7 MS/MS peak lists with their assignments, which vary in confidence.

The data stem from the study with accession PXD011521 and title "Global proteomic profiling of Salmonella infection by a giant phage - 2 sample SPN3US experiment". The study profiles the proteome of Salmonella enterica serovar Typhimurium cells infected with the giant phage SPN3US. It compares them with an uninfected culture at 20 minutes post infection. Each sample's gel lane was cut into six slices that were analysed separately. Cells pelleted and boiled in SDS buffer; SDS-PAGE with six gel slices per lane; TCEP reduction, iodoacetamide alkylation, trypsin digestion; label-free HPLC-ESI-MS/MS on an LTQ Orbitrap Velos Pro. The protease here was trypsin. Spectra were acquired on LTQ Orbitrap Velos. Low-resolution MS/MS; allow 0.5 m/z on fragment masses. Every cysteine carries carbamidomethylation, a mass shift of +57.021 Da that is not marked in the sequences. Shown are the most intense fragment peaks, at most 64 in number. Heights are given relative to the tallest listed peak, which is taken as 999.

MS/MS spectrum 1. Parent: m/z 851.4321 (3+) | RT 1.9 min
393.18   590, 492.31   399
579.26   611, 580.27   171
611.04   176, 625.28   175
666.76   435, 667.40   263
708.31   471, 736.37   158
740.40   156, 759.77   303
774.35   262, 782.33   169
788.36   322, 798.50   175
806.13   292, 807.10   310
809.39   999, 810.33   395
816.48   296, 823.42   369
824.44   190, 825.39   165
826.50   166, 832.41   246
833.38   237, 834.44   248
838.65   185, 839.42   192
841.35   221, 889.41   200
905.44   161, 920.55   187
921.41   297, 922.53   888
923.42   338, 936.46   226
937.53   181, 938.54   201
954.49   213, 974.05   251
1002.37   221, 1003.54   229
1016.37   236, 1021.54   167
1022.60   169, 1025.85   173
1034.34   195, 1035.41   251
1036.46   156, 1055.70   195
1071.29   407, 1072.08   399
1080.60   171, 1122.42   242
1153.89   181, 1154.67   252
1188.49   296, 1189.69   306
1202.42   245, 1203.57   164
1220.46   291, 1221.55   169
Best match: W(ox)TSQSSLDLGEPLSLITESVFAR
Reliability: moderate
What each peak is:
- y3, 393.18
- y4, 492.31
- y5, 579.26
- y5 M+1, 580.27
- b11++, 611.04
- y12++, 666.76
- y6, 708.31
- y14++ or b14++, 759.77
- b7-H2O, 788.36
- b15-H2O++, 807.10
- y7, 809.39
- y7 M+1, 810.33
- y15++, 816.48
- y8-NH3, 905.44
- b8, 921.41
- y8, 922.53
- y8 M+1, 923.42
- y18++, 974.05
- b9, 1034.34
- y9, 1035.41
- y9 M+1, 1036.46
- b20++, 1080.60
- b22++, 1189.69
- b11, 1220.46
- b11 M+1, 1221.55

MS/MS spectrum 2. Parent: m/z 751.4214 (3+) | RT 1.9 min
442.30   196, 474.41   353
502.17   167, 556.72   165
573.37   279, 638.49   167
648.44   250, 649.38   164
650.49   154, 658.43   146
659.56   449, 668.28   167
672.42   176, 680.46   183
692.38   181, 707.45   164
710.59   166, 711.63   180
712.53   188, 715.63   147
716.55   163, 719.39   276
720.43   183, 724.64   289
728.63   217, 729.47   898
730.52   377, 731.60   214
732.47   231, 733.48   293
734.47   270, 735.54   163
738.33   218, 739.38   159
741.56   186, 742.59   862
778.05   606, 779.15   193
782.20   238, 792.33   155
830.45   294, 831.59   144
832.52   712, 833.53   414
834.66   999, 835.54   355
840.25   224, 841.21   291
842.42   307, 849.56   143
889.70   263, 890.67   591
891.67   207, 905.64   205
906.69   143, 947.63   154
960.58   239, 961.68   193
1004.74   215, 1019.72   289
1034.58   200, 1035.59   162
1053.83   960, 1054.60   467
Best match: PVPLQLAIGAEEGFTGVVDLVK
Reliability: very strong
Formula: C104H170N24O31
Error: -1.8 ppm
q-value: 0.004
What each peak is:
- y4, 474.41
- y5, 573.37
- b6, 648.44
- y6, 672.42
- b7, 719.39
- y7, 729.47
- y7 M+1, 730.52
- y8, 830.45
- y8 M+1, 831.59
- b8, 832.52
- b8 M+1, 833.53
- b19++, 947.63
- b10, 960.58
- y10, 1034.58
- y10 M+1, 1035.59
- b21++, 1053.83

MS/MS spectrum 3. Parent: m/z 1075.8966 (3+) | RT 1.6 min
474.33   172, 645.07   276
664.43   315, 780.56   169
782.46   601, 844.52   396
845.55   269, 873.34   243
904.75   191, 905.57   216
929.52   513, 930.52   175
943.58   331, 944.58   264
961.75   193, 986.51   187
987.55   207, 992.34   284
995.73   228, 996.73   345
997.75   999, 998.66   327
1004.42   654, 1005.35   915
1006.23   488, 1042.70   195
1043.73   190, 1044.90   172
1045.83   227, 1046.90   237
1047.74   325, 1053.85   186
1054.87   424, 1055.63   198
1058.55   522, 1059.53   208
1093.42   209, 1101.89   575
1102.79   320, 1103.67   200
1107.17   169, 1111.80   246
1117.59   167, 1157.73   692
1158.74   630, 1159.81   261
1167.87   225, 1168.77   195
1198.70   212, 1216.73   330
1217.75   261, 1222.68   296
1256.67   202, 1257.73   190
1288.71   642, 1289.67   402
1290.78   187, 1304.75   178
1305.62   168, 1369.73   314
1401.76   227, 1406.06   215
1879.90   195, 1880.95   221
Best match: EALTFDDVLLVP(ox)AHSTVLPNTADLSTQLTK
Reliability: very weak
Runners-up: EALTFDDVLLVPAH(ox)STVLPNTADLSTQLTK [very weak]
Too few site-determining ions to place the modification firmly.
What each peak is for the leading candidate:
- y12++, 645.07
- b8-H2O, 873.34
- y8, 905.57
- b9-H2O, 986.51
- b9, 1004.42
- y19++, 1005.35
- y20++, 1054.87
- y21++, 1111.80
- b10, 1117.59
- b11-H2O, 1198.70
- b11, 1216.73
- y12, 1288.71
- y12 M+1, 1289.67
- y13, 1401.76

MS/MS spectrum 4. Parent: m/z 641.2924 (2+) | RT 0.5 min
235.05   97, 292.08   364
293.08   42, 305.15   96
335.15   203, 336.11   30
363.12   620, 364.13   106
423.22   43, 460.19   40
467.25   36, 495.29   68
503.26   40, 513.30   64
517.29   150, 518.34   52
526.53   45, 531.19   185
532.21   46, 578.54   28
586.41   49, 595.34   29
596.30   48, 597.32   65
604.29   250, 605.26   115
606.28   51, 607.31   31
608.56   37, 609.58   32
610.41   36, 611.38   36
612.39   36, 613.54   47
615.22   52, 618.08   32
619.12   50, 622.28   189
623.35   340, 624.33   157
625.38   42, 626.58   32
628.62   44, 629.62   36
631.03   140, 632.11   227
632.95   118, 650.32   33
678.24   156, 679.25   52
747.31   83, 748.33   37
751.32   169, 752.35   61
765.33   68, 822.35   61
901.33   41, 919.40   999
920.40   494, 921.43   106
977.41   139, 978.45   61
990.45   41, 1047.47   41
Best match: HN(-nh3)GAPAFSPDGTK
Reliability: moderate
What each peak is:
- b2, 235.05
- b3, 292.08
- y3, 305.15
- a4, 335.15
- b4, 363.12
- b4 M+1, 364.13
- b5, 460.19
- a6, 503.26
- y5, 517.29
- y5 M+1, 518.34
- b6, 531.19
- b6 M+1, 532.21
- y6, 604.29
- y6 M+1, 605.26
- parent-H2O++, 632.11
- a7, 650.32
- b7, 678.24
- b7 M+1, 679.25
- b8-H2O, 747.31
- y7, 751.32
- y7 M+1, 752.35
- b8, 765.33
- y8, 822.35
- y9-H2O, 901.33
- y9, 919.40
- y9 M+1, 920.40
- b10, 977.41
- b10 M+1, 978.45
- y10, 990.45
- y11, 1047.47

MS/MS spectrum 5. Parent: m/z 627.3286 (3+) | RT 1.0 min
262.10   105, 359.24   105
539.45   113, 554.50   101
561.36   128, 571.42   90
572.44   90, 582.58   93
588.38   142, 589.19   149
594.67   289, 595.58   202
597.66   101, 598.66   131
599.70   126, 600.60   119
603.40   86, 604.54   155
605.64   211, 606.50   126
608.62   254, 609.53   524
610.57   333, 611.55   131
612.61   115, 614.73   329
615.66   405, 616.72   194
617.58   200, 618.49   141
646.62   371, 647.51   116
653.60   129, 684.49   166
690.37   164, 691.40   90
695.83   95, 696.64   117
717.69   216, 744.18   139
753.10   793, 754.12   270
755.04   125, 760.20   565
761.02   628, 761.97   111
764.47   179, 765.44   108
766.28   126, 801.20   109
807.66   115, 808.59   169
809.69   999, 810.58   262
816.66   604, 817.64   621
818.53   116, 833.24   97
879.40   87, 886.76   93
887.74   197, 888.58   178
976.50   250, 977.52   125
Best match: NM(ox)INVALNNGTLQHPVK with an M+1 precursor
Reliability: weak
Runners-up: NM(ox)INVALNN(deam)GTLQHPVK [very weak]; NM(ox)IN(deam)VALNNGTLQHPVK [very weak]; N(deam)M(ox)INVALNNGTLQHPVK [very weak]
What each peak is for the leading candidate:
- b2, 262.10
- y10++, 554.50
- b5, 588.38
- y12++, 646.62
- y13++, 695.83
- y14++, 753.10
- y15++, 809.69
- b15++, 817.64
- y8, 879.40

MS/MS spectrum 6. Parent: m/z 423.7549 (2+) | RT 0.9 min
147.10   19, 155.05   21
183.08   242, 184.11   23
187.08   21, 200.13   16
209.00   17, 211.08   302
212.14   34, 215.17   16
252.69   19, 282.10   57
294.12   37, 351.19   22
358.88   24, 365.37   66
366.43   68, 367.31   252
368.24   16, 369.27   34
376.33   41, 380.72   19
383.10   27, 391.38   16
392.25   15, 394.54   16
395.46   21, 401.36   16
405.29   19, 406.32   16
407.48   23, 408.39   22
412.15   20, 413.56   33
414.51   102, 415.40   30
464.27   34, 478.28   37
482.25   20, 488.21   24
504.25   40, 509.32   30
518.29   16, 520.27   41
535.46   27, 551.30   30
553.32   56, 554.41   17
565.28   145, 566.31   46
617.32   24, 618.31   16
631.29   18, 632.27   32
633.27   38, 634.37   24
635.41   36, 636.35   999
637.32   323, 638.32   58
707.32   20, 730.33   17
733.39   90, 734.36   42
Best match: (+26)-LAASIAFK
Reliability: weak
What each peak is:
- a2, 183.08
- b2, 211.08
- b3, 282.10
- y2, 294.12
- b4-H2O, 351.19
- b4, 369.27
- parent-H2O++, 414.51
- b5-H2O, 464.27
- y4, 478.28
- b5, 482.25
- b6, 553.32
- b6 M+1, 554.41
- y5, 565.28
- y5 M+1, 566.31
- y6, 636.35
- y6 M+1, 637.32

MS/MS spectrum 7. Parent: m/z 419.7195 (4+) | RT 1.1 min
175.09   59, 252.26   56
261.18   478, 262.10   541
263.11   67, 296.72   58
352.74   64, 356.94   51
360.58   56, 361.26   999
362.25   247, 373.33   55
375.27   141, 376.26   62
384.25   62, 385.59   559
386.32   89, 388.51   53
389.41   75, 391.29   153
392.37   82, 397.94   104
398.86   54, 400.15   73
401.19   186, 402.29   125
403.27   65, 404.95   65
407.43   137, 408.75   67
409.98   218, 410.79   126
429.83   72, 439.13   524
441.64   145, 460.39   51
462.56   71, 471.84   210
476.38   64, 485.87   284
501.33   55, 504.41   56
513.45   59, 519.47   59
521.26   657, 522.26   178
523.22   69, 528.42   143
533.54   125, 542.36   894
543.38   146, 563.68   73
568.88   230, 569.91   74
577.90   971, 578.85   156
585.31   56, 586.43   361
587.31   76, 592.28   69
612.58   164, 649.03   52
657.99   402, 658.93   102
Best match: FTTIHIQELACVSR with an M+1 precursor
Reliability: very strong
Formula: C73H119N21O22S
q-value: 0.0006
What each peak is:
- y1, 175.09
- y4++, 261.18
- y2, 262.10
- y3, 361.26
- y3 M+1, 362.25
- b8++, 485.87
- y4, 521.26
- y4 M+1, 522.26
- b9-H2O++, 533.54
- b9++, 542.36
- b10-H2O++, 568.88
- b10++, 577.90
- y5, 592.28
- b11++, 657.99